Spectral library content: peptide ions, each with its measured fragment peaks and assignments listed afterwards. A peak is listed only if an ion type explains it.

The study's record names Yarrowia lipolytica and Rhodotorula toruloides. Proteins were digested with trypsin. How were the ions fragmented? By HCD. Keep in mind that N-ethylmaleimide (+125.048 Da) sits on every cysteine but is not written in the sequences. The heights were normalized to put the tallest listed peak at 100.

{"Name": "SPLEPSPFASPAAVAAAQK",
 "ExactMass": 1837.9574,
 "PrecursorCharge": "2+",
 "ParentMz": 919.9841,
 "mzs": [147.11,157.10,185.09,280.16,298.17,340.19,399.22,409.21,417.24,427.22,611.30,614.83,658.35,706.88,826.47,910.96,913.51,984.54,1228.66,1315.69,1412.74],
 "intensities": [3,7,8,7,19,7,7,6,5,40,6,17,5,18,23,6,12,7,28,10,100],
 "assignment": ["y1","a2","b2","b3-H2O","b3","PLE internal","a4","b4-H2O","y4","b4","b6","y13++","y14++","y15++","y9","parent-H2O++","y10","y11","y13","y14","y15"]}
Confidence: confident, 99%

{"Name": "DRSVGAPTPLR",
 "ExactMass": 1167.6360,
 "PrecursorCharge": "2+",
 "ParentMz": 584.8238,
 "mzs": [175.12,228.13,255.11,272.13,342.14,368.23,385.26,518.79,527.31,575.82,654.39,683.34,711.41,756.40,766.38,784.39,810.47,879.49,897.51,966.53,994.53],
 "intensities": [21,21,10,7,4,11,3,2,100,18,3,5,15,4,3,14,6,3,17,10,13],
 "assignment": ["y1","VGA internal","b2-NH3","b2","b3-NH3","y3-NH3","y3","y10-NH3++","y10++","parent-H2O++","y6","b7","y7","a8","b8-H2O","b8","y8","y9-H2O","y9","a10","b10"]}
Confidence: confident, 99%

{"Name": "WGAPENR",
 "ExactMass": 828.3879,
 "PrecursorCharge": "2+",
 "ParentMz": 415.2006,
 "mzs": [159.09,175.12,199.11,216.11,227.10,244.11,249.13,258.13,272.13,289.16,293.65,315.14,341.15,400.19,406.69,418.20,497.25,498.23,515.26,569.27,586.29,626.29,643.31],
 "intensities": [51,6,1,1,2,27,1,17,4,21,2,9,2,1,36,4,2,9,77,1,27,3,100],
 "assignment": ["imm(W)","y1","PE-CO internal","a2","PE internal","b2","y4-H2O++","y4++","y2-NH3","y2","y5++","b3","PEN internal","y3-H2O","parent-NH3++","y3","y4-H2O","y4-NH3","y4","y5-NH3","y5","y6-NH3","y6"]}
Confidence: confident, 99%